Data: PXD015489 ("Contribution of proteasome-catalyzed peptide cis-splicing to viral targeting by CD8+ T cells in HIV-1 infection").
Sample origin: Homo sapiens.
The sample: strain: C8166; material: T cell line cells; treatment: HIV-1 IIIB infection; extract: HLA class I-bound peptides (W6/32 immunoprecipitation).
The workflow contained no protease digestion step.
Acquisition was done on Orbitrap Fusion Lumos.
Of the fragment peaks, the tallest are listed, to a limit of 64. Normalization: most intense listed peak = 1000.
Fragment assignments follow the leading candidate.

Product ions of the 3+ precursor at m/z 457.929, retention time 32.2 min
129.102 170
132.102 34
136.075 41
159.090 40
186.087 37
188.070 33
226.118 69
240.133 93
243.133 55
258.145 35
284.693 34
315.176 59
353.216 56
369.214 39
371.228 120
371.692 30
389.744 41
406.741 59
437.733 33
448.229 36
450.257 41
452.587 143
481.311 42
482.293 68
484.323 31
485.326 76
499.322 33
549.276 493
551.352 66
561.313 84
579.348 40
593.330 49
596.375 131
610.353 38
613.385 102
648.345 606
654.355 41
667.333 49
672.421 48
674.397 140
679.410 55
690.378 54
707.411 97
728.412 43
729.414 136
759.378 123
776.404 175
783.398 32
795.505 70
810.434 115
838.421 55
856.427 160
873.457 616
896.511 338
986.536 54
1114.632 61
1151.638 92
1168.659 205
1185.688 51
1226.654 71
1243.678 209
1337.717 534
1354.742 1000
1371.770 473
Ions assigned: 159.090 (imm W), 240.133 (b2-H2O), 258.145 (b2), 353.216 (internal EKL-H2O), 369.214 (b3-NH3), 371.228 (internal EKL), 448.229 (y3), 481.311 (b4-H2O), 482.293 (b4-NH3), 499.322 (b4), 549.276 (y4), 579.348 (b5-NH3), 596.375 (b5), 648.345 (y5), 707.411 (b6-NH3), 759.378 (y6-NH3), 776.404 (y6), 856.427 (y7-NH3), 873.457 (y7), 986.536 (y8), 1114.632 (y9), 1226.654 (y10-NH3), 1243.678 (y10), 1371.770 (precursor)
Best candidate: KEKLPQVTRSW
ID confidence: 99%
Modifications: none
Matched intensity: 47%
From protein: Actin-like protein 6A (ACTL6A, O96019)
Position in protein: 240-250
Organism: Homo sapiens